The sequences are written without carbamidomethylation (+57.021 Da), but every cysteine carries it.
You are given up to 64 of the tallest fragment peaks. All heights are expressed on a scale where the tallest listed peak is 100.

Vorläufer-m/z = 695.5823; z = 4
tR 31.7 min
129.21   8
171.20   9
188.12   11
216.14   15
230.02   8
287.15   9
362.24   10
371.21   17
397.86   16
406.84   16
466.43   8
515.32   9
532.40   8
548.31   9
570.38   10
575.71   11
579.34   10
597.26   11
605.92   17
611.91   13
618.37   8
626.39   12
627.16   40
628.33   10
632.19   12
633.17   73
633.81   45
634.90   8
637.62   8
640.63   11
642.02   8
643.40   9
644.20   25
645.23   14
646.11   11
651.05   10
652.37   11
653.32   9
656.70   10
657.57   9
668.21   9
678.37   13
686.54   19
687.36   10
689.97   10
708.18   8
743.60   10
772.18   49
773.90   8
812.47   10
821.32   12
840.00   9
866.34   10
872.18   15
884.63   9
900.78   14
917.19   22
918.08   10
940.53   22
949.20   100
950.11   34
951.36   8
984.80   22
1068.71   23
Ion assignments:
949.20 → y19^2
633.17 → y19^3
772.18 → y15^2
627.16 → b7-17 or y19-18^3
644.20 → b7
1068.71 → y22^2
984.80 → y20^2
872.18 → y17^2
216.14 → b2
900.78 → y18^2
645.23 → b7 M+1
821.32 → y16^2
188.12 → a2
743.60 → y14^2
866.34 → b10-17
812.47 → b9 or y16-18^2
287.15 → b3
708.18 → y13^2
129.21 → y1-18
Candidate peptides:
1) NTAGGDQPAAPGTVGAM[Oxidation]NAAGHDQKLGEK, probability 90%
Mods: oxidation on M17 | Formula: C113H183N37O43S | Precursor mass error: +0.4 ppm | Cleavages seen: 11 of 28 | Stretches of unproven order: N1-T2, G4-Q7, P8-A9, M17-K29

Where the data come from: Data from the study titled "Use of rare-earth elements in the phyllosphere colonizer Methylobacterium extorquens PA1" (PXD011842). Organism of origin: Methylorubrum extorquens PA1. Recorded for this sample: strain: PA1; material: bacterial cells; setting: in planta (Arabidopsis thaliana phyllosphere). Digestion: trypsin. Instrument: Orbitrap Fusion; fragmentation: HCD. Fragment masses are of low resolution, good to about 0.5 m/z.